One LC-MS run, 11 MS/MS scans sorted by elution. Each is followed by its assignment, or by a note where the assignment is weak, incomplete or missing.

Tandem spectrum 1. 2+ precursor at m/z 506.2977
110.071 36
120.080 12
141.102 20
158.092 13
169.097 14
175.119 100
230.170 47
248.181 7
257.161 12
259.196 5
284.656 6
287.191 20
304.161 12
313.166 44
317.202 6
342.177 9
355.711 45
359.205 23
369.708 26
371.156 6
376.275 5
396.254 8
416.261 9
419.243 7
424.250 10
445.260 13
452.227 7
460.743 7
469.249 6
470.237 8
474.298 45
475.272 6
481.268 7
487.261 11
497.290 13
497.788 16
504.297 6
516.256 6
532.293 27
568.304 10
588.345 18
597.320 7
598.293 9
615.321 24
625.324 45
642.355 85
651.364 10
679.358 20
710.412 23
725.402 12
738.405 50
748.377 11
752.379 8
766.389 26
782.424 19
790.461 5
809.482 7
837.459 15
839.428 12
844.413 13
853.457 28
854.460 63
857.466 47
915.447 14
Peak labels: 175.119 is y1 | 588.345 is y6 | 725.402 is y7 | 287.191 is b1 | 424.250 is b2 | 481.268 is b3 | 568.304 is b4 | 284.656 is b4^2 | 625.324 is b5 | 313.166 is b5^2 | 738.405 is b6 | 369.708 is b6^2 | 419.243 is b7^2 | 158.092 is y1-NH3 | 257.161 is y2-NH3 | 304.161 is b5-H2O^2 | 259.196 is a1 | 396.254 is a2 | 710.412 is a6 | 497.290 is parent-H2O^2 | 497.788 is parent-NH3^2 | 110.071 is immonium H | 230.170 is tag ion
Proposed peptide: [+229.1629]-GHGSGLVR
P(correct): 99%
Alternative assignments: n/a
Neutral mass: 1010.581 Da | Residues the ladder does not order: none

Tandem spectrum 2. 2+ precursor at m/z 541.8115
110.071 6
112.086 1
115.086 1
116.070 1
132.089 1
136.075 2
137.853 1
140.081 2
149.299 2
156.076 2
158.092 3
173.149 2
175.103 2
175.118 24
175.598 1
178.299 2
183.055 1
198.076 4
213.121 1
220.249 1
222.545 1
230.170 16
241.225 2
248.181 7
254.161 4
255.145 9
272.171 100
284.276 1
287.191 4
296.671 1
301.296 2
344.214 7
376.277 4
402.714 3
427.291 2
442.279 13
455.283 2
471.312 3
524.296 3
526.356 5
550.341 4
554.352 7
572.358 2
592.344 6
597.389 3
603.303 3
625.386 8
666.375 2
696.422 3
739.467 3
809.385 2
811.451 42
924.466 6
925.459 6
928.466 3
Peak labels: 175.118 is y1 | 272.171 is y2 | 287.191 is b1 | 344.214 is b2 | 554.352 is b4 | 625.386 is b5 | 696.422 is b6 | 811.451 is b7 | 158.092 is y1-NH3 | 254.161 is y2-H2O | 255.145 is y2-NH3 | 526.356 is a4 | 597.389 is a5 | 112.086 is immonium R-NH3 | 230.170 is tag ion
Proposed peptide: [+229.1629]-GGPLAADPR
P(correct): 99%
Alternative assignments: n/a
Species: Mus musculus | Neutral mass: 1081.608 Da | Residues the ladder does not order: P3-L4

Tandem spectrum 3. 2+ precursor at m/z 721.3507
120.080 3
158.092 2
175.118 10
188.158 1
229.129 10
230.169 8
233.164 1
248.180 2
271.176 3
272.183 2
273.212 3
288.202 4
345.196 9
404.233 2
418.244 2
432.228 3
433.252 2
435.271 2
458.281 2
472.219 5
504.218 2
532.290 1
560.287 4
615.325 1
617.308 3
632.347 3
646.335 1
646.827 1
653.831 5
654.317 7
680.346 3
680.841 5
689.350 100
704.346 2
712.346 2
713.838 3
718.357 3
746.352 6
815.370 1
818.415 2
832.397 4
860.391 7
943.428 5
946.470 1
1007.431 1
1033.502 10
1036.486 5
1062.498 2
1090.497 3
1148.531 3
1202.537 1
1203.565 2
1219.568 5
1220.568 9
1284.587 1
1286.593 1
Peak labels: 175.118 is y1 | 288.202 is y2 | 435.271 is y3 | 345.196 is b1 | 432.228 is b2 | 560.287 is b3 | 617.308 is b4 | 746.352 is b5 | 860.391 is b6 | 1007.431 is b7 | 158.092 is y1-NH3 | 271.176 is y2-NH3 | 418.244 is y3-NH3 | 632.347 is y5-CH4SO | 818.415 is y7-CH4SO | 946.470 is y8-CH4SO | 1033.502 is y9-CH4SO | 943.428 is b7-CH4SO | 1090.497 is b8-CH4SO | 404.233 is a2 | 532.290 is a3 | 718.357 is a5 | 832.397 is a6 | 689.350 is parent-CH4SO^2 | 712.346 is parent-H2O^2 | 120.080 is immonium F | 230.169 is tag ion
Proposed peptide: [+229.1629]-DSQGENM[+15.9949]FLR
P(correct): 99%
Alternative assignments: n/a
Neutral mass: 1440.687 Da | Residues the ladder does not order: none

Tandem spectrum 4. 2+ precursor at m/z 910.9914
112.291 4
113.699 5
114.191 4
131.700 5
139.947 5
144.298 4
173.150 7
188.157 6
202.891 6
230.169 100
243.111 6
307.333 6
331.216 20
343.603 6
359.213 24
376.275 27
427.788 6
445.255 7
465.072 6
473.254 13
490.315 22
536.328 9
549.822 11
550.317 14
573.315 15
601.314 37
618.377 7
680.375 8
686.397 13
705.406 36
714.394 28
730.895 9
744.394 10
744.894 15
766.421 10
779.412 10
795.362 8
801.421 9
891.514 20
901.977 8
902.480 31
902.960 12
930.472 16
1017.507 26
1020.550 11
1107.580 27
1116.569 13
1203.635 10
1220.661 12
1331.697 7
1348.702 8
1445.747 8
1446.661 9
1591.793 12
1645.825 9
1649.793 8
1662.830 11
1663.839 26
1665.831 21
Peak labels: 376.275 is y1 | 490.315 is y2 | 618.377 is y3 | 705.406 is y4 | 891.514 is y6 | 1020.550 is y7 | 1107.580 is y8 | 1220.661 is y9 | 1348.702 is y10 | 359.213 is b1 | 473.254 is b2 | 601.314 is b3 | 714.394 is b4 | 801.421 is b5 | 930.472 is b6 | 1017.507 is b7 | 1116.569 is b8 | 1203.635 is y9-NH3 | 1331.697 is y10-NH3 | 1445.747 is y11-NH3 | 331.216 is a1 | 445.255 is a2 | 573.315 is a3 | 686.397 is a4 | 901.977 is parent-H2O^2 | 902.480 is parent-NH3^2 | 230.169 is tag ion
Proposed peptide: [+229.1629]-ENQLSESVSQNK[+229.1629]
P(correct): 99%
Alternative assignments: n/a
Neutral mass: 1819.968 Da | Residues the ladder does not order: none

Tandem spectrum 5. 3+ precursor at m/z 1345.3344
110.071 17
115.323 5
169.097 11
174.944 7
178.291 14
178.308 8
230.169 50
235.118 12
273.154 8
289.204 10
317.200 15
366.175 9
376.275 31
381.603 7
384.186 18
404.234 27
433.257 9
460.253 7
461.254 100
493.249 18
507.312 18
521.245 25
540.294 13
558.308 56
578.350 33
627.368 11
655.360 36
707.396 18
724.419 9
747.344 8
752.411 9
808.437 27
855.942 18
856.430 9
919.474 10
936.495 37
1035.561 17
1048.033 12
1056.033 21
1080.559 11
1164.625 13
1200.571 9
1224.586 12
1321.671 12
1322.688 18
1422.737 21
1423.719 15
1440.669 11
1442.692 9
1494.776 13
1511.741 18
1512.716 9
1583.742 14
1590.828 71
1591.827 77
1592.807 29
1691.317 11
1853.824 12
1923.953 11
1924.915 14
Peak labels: 376.275 is y1 | 507.312 is y2 | 578.350 is y3 | 707.396 is y4 | 808.437 is y5 | 1035.561 is y7 | 1422.737 is y12 | 1590.828 is y14 | 1056.033 is y19^2 | 317.200 is b1 | 404.234 is b2 | 461.254 is b3 | 558.308 is b4 | 655.360 is b5 | 752.411 is b6 | 936.495 is b8 | 1080.559 is b10 | 1224.586 is b12 | 1440.669 is b14 | 1511.741 is b15 | 1923.953 is b21 | 919.474 is y6-NH3 | 855.942 is y15-NH3^2 | 1512.716 is y31-NH3^2 | 540.294 is b4-H2O | 289.204 is a1 | 433.257 is a3 | 627.368 is a5 | 724.419 is a6 | 169.097 is int(AP) | 235.118 is int(HP) | 384.186 is int(PASQ) | 521.245 is int(PASQH) | 110.071 is immonium H | 230.169 is tag ion | 1591.827 is y14 iso1
Proposed peptide: [+229.1629]-SSGPPPPSGSSGSEAAAGAAAPASQHPATGTGAVQTEAMK[+229.1629]
P(correct): 99%
Alternative assignments: n/a
Neutral mass: 4032.981 Da | Residues the ladder does not order: P7-S8, G9-S10, S11-G12, S13-E14, A16-A21, P22-H26, P27-A28, T29-A33, V34-Q35

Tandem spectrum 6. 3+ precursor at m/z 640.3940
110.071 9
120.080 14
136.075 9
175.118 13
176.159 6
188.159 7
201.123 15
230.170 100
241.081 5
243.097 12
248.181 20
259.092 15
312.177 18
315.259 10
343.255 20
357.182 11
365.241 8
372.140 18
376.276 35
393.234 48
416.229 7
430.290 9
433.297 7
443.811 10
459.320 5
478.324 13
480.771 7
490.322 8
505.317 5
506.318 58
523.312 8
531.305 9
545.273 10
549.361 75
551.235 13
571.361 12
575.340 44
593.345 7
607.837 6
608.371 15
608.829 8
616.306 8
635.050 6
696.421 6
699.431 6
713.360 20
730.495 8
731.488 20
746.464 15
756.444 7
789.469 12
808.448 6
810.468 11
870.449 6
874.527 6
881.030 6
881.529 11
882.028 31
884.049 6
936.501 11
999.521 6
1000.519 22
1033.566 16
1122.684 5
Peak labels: 376.276 is y1 | 490.322 is y2 | 808.448 is y5 | 936.501 is y6 | 1033.566 is y7 | 343.255 is b1 | 430.290 is b2 | 443.811 is b4^2 | 315.259 is a1 | 120.080 is immonium F | 230.170 is tag ion
Proposed peptide: [+229.1629]-ISVK[+229.1629]PQNGFNK[+229.1629]
P(correct): 90%
Alternative assignments: n/a
Species: Mus musculus | Neutral mass: 1918.160 Da | Residues the ladder does not order: V3-K4, N7-F9

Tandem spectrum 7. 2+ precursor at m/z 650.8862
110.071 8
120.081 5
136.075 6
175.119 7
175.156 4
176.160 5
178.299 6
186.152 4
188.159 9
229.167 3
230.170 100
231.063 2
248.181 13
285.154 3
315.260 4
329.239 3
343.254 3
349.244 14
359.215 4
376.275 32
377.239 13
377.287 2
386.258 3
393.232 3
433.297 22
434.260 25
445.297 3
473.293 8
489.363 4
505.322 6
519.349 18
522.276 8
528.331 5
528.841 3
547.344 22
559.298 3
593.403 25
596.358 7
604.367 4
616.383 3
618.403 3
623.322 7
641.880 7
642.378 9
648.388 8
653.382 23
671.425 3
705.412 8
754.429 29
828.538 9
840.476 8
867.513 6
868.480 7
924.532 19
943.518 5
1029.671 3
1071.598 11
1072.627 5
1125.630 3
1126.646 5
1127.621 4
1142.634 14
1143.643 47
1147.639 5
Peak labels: 376.275 is y1 | 433.297 is y2 | 596.358 is y3 | 653.382 is y4 | 754.429 is y5 | 867.513 is y6 | 924.532 is y7 | 377.239 is b1 | 434.260 is b2 | 547.344 is b3 | 648.388 is b4 | 705.412 is b5 | 868.480 is b6 | 349.244 is a1 | 519.349 is a3 | 840.476 is a6 | 641.880 is parent-H2O^2 | 642.378 is parent-NH3^2 | 120.081 is immonium F | 136.075 is immonium Y | 230.170 is tag ion
Proposed peptide: [+229.1629]-FGITGYGK[+229.1629]
P(correct): 99%
Alternative assignments: n/a
Neutral mass: 1299.758 Da | Residues the ladder does not order: none

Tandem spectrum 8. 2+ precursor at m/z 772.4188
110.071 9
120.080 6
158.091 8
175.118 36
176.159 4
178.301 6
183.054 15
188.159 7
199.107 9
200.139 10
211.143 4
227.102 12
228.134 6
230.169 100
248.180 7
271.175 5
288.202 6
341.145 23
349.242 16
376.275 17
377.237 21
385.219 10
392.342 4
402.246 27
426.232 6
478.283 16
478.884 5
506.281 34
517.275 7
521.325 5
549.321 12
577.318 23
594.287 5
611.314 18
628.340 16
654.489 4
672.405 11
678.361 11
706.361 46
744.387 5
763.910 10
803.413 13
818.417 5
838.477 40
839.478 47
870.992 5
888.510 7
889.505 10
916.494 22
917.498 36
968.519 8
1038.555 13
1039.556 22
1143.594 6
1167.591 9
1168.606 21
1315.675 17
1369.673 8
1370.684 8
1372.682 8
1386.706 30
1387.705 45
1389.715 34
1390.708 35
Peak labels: 175.118 is y1 | 288.202 is y2 | 402.246 is y3 | 628.340 is y5 | 838.477 is y7 | 1038.555 is y9 | 1167.591 is y10 | 377.237 is b1 | 506.281 is b2 | 577.318 is b3 | 706.361 is b4 | 803.413 is b5 | 916.494 is b6 | 158.091 is y1-NH3 | 271.175 is y2-NH3 | 385.219 is y3-NH3 | 611.314 is y5-NH3 | 349.242 is a1 | 478.283 is a2 | 549.321 is a3 | 678.361 is a4 | 763.910 is parent-NH3^2 | 341.145 is int(PEN) | 120.080 is immonium F | 230.169 is tag ion
Proposed peptide: [+229.1629]-FEAEPLPENIR
P(correct): 99%
Alternative assignments: n/a
Species: Mus musculus | Neutral mass: 1542.823 Da | Residues the ladder does not order: P7-E8

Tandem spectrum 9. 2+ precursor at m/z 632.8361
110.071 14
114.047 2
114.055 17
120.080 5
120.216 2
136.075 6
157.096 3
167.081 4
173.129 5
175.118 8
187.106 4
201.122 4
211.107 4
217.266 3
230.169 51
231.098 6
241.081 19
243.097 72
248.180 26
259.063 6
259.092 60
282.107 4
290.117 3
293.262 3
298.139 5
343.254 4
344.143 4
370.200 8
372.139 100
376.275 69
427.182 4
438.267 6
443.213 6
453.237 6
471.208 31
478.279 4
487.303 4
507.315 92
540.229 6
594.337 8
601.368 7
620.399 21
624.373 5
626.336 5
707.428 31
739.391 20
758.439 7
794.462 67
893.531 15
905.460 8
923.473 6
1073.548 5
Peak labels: 376.275 is y1 | 507.315 is y2 | 620.399 is y3 | 707.428 is y4 | 794.462 is y5 | 893.531 is y6 | 114.055 is b1 | 243.097 is b2 | 372.139 is b3 | 471.208 is b4 | 438.267 is y6-H2O^2 | 540.229 is b5-H2O | 344.143 is a3 | 443.213 is a4 | 173.129 is int(SL-CO) | 187.106 is int(VS) | 201.122 is int(SL) | 231.098 is int(EE-CO) | 241.081 is int(EE-H2O) | 259.092 is int(EE) | 230.169 is tag ion
Proposed peptide: [+42.0106]-AEEVSSLMK[+229.1629]
P(correct): 99%
Alternative assignments: n/a
Species: Mus musculus | Neutral mass: 1263.658 Da | Residues the ladder does not order: none

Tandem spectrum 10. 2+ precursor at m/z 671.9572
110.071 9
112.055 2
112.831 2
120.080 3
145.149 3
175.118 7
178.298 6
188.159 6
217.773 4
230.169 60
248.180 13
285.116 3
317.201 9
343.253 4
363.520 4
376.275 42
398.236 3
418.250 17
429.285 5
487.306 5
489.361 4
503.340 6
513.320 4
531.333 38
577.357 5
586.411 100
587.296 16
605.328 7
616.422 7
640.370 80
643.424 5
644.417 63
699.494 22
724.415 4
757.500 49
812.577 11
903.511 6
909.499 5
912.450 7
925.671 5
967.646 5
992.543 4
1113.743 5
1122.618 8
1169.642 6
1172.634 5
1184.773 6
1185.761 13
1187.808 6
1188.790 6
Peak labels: 376.275 is y1 | 489.361 is y2 | 586.411 is y3 | 699.494 is y4 | 812.577 is y5 | 925.671 is y6 | 317.201 is b1 | 418.250 is b2 | 531.333 is b3 | 644.417 is b4 | 757.500 is b5 | 967.646 is b7 | 513.320 is b3-H2O | 503.340 is a3 | 616.422 is a4 | 230.169 is tag ion
Proposed peptide: [+229.1629]-STLLLPIK[+229.1629]
P(correct): 99%
Alternative assignments: n/a
Species: Mus musculus | Neutral mass: 1341.900 Da | Residues the ladder does not order: none

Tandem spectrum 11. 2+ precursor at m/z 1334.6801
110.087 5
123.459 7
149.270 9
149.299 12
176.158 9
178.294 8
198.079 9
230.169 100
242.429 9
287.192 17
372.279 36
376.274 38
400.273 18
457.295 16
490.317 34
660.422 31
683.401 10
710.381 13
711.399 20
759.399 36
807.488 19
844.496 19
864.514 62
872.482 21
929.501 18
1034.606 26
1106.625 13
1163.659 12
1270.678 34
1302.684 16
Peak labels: 376.274 is y1 | 490.317 is y2 | 660.422 is y4 | 807.488 is y5 | 864.514 is y6 | 1034.606 is y8 | 1163.659 is y9 | 287.192 is b1 | 400.273 is b2 | 457.295 is b3 | 759.399 is b6 | 872.482 is b7 | 929.501 is b8 | 372.279 is a2 | 1302.684 is parent-CH4SO^2 | 230.169 is tag ion
Proposed peptide: [+229.1629]-GIGMGNIGPAGM[+15.9949]GM[+15.9949]EGIGFGINK[+229.1629]
P(correct): 50%
Alternative assignments: [+229.1629]-GIGMGNLGPAGM[+15.9949]GM[+15.9949]EGIGFGINK[+229.1629] 50%
Neutral mass: 2667.346 Da

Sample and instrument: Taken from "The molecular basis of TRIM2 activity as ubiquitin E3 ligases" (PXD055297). Species listed for the study: Homo sapiens and Mus musculus. Recorded for this sample: method: TMT isobaric labelling, high pH reversed-phase fractionation, nanoLC-MS/MS DDA; fraction: fraction 7. The peptides result from digestion with trypsin. Fragmentation mode: HCD.